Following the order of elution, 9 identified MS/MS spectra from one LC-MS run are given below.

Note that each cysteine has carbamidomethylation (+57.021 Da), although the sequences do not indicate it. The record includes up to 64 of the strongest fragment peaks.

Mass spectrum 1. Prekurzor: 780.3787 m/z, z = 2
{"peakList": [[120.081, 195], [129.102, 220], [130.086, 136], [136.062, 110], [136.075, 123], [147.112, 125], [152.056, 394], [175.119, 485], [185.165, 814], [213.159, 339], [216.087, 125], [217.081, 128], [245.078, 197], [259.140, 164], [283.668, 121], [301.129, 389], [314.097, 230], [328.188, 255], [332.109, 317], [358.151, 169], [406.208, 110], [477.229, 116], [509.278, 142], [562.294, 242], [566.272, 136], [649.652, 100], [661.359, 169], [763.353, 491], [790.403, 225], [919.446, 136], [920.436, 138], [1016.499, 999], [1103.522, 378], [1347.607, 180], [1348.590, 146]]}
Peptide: LVDESPEEVSNVSR
Probability correct: 99%
Theoretical neutral mass: 1558.7475 Da | Share of listed intensity explained: 58%
Ions assigned: 175.119 (y1); 185.165 (a2); 213.159 (b2); 217.081 (internal-ES); 245.078 (internal-DE); 314.097 (internal-DES-H2O); 328.188 (b3); 332.109 (internal-DES); 562.294 (y5); 661.359 (y6); 790.403 (y7); 919.446 (y8); 1016.499 (y9); 1103.522 (y10); 1347.607 (y12)

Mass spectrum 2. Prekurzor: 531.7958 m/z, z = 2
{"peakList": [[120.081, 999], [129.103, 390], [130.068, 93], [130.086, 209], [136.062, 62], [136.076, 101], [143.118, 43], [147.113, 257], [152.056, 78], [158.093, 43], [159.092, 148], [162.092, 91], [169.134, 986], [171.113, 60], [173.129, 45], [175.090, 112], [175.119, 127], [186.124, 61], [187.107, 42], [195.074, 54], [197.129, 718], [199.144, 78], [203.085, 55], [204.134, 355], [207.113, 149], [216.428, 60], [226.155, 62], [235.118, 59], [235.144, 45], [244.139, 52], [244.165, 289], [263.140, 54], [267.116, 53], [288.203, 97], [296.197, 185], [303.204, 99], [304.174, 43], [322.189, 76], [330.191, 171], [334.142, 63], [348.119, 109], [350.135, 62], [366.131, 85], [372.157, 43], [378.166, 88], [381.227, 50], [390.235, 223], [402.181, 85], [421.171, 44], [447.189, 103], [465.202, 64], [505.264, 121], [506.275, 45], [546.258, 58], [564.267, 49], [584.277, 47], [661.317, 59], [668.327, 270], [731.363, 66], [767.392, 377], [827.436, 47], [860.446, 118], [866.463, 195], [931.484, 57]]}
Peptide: VPVVYDSVGK
Probability correct: 99%
Theoretical neutral mass: 1061.5757 Da | Share of listed intensity explained: 56%
Ions assigned: 129.103 (y1-H2O); 130.086 (y1-NH3); 136.076 (immonium Y); 147.113 (y1); 169.134 (a2); 186.124 (y2-H2O); 187.107 (y2-NH3); 197.129 (b2); 199.144 (internal-VV); 204.134 (y2); 235.144 (internal-VY-CO); 263.140 (internal-VY); 296.197 (b3); 303.204 (y3); 348.119 (internal-YDS-H2O); 366.131 (internal-YDS); 378.166 (internal-VYD); 390.235 (y4); 465.202 (internal-VYDS); 505.264 (y5); 661.317 (internal-PVVYDS); 668.327 (y6); 767.392 (y7); 866.463 (y8)

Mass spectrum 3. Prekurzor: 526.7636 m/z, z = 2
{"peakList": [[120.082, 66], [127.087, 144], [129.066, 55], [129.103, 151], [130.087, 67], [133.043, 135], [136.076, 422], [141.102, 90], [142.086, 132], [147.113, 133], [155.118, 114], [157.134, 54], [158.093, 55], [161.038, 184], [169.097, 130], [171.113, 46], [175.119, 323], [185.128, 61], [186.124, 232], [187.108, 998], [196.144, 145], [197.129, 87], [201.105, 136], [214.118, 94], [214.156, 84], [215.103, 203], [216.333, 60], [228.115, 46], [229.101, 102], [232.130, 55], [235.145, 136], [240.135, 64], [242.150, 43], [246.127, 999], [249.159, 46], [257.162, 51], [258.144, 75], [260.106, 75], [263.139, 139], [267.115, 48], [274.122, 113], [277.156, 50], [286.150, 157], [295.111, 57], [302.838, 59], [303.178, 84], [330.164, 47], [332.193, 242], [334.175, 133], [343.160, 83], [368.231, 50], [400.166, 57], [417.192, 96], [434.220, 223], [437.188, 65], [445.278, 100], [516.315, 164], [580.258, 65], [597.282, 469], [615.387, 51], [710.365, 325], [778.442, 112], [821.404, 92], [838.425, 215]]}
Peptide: DVQIYMQR
Probability correct: 99%
Theoretical neutral mass: 1051.5121 Da | Share of listed intensity explained: 45%
Ions assigned: 136.076 (immonium Y); 158.093 (y1-NH3); 175.119 (y1); 187.108 (a2); 214.156 (internal-QI-CO); 215.103 (b2); 242.150 (internal-QI); 249.159 (internal-IY-CO); 260.106 (internal-MQ); 267.115 (internal-YM-CO); 277.156 (internal-IY); 286.150 (y2-NH3); 295.111 (internal-YM); 303.178 (y2); 343.160 (b3); 417.192 (y3-NH3); 434.220 (y3); 580.258 (y4-NH3); 597.282 (y4); 710.365 (y5); 821.404 (y6-NH3); 838.425 (y6)
Probably mixed in: CIYVAIGQK, charge 2, m/z 526.28; its peaks: 147.113 (y1); 274.122 (b2); 332.193 (y3); 437.188 (b3); 445.278 (y4); 516.315 (y5); 615.387 (y6); 778.442 (y7)

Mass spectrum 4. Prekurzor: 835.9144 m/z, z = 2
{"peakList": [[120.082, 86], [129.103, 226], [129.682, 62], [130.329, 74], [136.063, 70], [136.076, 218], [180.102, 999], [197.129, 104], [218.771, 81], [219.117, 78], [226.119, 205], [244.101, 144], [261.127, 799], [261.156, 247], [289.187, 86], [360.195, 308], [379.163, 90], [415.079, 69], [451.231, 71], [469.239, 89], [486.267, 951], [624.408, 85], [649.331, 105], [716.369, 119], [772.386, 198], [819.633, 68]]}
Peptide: LM(ox)VVNAYQSYPQNK
Probability correct: 90%
Theoretical neutral mass: 1669.8134 Da | Share of listed intensity explained: 59%
Ions assigned: 129.103 (y1-H2O); 136.076 (immonium Y); 197.129 (b2-CH4SO); 226.119 (internal-PQ); 261.127 (b2); 261.156 (y2); 360.195 (b3); 379.163 (internal-YQS); 469.239 (y4-NH3); 486.267 (y4); 649.331 (y5)

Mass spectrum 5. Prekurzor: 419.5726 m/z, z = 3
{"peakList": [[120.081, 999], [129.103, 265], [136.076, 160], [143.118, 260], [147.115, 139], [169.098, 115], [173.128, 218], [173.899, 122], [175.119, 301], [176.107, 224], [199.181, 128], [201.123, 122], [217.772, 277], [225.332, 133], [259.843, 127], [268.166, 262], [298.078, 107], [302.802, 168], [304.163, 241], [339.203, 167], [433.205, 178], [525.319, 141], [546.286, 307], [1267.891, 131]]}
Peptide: KLPAVAMLEER
Probability correct: 90%
Theoretical neutral mass: 1255.6958 Da | Share of listed intensity explained: 19%
Ions assigned: 175.119 (y1); 304.163 (y2); 433.205 (y3); 546.286 (y4)

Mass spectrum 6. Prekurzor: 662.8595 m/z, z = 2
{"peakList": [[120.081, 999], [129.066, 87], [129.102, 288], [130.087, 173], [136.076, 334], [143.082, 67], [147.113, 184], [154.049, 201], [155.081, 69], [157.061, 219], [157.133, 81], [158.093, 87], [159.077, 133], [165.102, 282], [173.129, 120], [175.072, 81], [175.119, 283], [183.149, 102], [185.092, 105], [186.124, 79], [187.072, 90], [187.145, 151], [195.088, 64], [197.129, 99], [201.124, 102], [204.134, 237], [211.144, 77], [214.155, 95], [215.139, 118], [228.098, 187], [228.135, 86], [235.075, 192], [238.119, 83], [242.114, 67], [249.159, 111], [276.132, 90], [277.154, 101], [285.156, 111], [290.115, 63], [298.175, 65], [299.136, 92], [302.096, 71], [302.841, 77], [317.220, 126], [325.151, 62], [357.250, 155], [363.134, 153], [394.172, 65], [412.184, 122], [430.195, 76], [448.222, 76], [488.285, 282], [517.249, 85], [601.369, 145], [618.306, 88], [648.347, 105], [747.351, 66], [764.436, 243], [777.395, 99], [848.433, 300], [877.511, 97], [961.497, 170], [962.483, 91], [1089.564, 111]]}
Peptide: SSATTIYIGNLGK
Probability correct: 99%
Theoretical neutral mass: 1323.7034 Da | Share of listed intensity explained: 32%
Ions assigned: 129.102 (y1-H2O); 130.087 (y1-NH3); 136.076 (immonium Y); 147.113 (y1); 157.061 (b2-H2O); 175.072 (b2); 186.124 (y2-H2O); 204.134 (y2); 228.098 (b3-H2O); 285.156 (internal-IGN); 317.220 (y3); 430.195 (b5-H2O); 448.222 (internal-YIGN); 488.285 (y5); 601.369 (y6); 764.436 (y7); 877.511 (y8)

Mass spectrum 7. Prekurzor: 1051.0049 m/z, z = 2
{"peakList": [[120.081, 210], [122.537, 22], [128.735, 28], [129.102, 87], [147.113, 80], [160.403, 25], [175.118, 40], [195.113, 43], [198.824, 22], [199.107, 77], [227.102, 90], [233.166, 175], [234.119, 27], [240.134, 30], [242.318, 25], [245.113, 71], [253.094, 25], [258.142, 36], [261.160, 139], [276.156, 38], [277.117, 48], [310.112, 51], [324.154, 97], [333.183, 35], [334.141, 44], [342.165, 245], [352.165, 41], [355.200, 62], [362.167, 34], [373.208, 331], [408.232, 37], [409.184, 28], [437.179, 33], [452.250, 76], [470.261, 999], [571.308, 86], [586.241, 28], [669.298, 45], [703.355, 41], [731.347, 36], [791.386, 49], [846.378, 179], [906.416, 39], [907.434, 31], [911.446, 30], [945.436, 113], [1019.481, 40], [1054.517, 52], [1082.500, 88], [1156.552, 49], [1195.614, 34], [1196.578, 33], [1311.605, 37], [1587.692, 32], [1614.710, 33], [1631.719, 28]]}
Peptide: FLFEGHDVHIDGYTPPEK
Probability correct: 99%
Theoretical neutral mass: 2099.9953 Da | Share of listed intensity explained: 76%
Ions assigned: 120.081 (immonium F); 129.102 (y1-H2O); 147.113 (y1); 195.113 (internal-PP); 199.107 (internal-TP); 227.102 (internal-PE); 233.166 (a2); 253.094 (internal-HD); 258.142 (y2-H2O); 261.160 (b2); 276.156 (y2); 277.117 (internal-FE); 310.112 (internal-GHD); 324.154 (internal-PPE); 334.141 (internal-FEG); 355.200 (y3-H2O); 373.208 (y3); 408.232 (b3); 409.184 (internal-GHDV); 452.250 (y4-H2O); 470.261 (y4); 571.308 (y5); 703.355 (a6); 731.347 (b6); 791.386 (y7); 846.378 (b7); 906.416 (y8); 945.436 (b8); 1082.500 (b9); 1156.552 (y10); 1631.719 (b14)

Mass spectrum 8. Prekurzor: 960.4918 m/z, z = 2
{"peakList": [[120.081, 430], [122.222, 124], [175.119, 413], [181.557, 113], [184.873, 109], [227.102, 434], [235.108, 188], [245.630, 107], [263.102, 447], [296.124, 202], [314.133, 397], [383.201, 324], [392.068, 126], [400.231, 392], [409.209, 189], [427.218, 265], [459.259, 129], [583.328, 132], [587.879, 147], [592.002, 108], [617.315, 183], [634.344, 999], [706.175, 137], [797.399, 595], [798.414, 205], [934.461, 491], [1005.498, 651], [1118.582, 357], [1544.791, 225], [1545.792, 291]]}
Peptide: FDLPESLIAHYPHPQR
Probability correct: 99%
Theoretical neutral mass: 1918.9690 Da | Share of listed intensity explained: 82%
Ions assigned: 120.081 (immonium F); 175.119 (y1); 227.102 (internal-PE); 235.108 (a2); 263.102 (b2); 296.124 (internal-PES-H2O); 314.133 (internal-PES); 383.201 (y3-NH3); 400.231 (y3); 427.218 (internal-LPES); 617.315 (y5-NH3); 634.344 (y5); 797.399 (y6); 934.461 (y7); 1005.498 (y8); 1118.582 (y9); 1544.791 (y13); 1545.792 (y13 M+1)

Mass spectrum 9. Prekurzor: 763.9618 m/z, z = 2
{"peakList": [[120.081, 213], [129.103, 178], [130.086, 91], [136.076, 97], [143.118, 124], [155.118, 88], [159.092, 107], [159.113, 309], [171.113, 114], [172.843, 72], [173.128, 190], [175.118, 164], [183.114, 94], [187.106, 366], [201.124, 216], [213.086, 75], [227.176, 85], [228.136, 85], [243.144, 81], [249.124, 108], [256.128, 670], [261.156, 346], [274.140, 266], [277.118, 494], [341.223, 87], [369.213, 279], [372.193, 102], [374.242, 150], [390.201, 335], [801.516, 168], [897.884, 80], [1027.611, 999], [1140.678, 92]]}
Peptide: SVSLLPETSIVILR
Probability correct: 90%
Theoretical neutral mass: 1525.9079 Da | Share of listed intensity explained: 55%
Ions assigned: 159.113 (a2); 173.128 (internal-SL-CO); 175.118 (y1); 183.114 (internal-SL-H2O); 187.106 (b2); 201.124 (internal-SL); 227.176 (internal-LL); 256.128 (b3-H2O); 274.140 (b3); 369.213 (b4-H2O); 801.516 (y7); 1027.611 (y9)

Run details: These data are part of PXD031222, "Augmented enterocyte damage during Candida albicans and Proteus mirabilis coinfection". Organisms in this study: Candida albicans and Proteus mirabilis HI4320. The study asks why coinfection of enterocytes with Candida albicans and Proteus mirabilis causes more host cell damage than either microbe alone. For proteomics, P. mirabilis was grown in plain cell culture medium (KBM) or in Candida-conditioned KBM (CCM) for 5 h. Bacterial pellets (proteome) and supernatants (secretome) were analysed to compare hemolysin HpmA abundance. Experimental condition: strain: HI4320; medium: KBM cell culture medium; treatment: none (unconditioned medium); time: 5 h. Peptides were produced with trypsin as the protease. Data acquired on Q Exactive HF.